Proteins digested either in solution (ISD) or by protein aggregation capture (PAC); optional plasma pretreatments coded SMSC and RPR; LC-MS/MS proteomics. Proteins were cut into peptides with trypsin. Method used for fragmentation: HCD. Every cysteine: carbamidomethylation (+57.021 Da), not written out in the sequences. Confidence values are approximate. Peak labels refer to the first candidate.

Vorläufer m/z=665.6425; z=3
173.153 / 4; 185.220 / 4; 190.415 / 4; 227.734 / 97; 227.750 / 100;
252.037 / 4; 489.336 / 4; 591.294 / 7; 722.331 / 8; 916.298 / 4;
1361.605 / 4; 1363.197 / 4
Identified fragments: 591.294: y5 | 722.331: y6
Suggested sequence: ENVDIWSVGCIMGEMVR
Confidence in the match: tentative
Precursor neutral mass: 1993.906 Da